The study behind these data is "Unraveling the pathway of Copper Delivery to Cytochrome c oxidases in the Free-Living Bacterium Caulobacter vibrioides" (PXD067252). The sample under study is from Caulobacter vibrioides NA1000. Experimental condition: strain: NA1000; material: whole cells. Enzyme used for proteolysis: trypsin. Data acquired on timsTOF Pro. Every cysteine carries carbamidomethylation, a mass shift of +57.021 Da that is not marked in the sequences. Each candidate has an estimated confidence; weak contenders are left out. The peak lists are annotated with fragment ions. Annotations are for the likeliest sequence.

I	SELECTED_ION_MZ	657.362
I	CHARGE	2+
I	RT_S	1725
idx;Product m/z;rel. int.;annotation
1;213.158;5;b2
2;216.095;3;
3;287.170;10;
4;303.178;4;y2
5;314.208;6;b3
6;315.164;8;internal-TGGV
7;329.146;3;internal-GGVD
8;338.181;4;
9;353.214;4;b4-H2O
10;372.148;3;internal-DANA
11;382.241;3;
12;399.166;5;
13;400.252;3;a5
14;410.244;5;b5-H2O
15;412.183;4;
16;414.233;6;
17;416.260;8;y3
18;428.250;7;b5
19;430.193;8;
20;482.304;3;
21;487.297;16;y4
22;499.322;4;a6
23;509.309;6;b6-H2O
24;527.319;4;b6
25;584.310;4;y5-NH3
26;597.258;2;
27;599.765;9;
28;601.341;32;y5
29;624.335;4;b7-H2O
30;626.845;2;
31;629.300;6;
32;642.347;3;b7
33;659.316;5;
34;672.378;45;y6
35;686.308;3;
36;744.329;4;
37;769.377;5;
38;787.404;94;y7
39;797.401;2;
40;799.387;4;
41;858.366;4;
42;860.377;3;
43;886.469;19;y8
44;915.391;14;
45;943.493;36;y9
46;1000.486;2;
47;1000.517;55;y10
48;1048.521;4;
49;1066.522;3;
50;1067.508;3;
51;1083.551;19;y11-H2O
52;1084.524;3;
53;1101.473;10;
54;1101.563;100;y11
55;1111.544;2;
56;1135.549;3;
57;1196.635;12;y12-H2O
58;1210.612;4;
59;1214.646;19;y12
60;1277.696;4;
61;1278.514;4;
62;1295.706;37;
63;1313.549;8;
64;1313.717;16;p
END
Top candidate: VLTGGVDANALQR
Estimated confidence: 99%
Theoretical neutral mass: 1312.7099 Da
Share of listed intensity explained: 73%
Backbone bonds with an ion: 11 of 12
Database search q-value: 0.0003
Observed mass: 1312.709 Da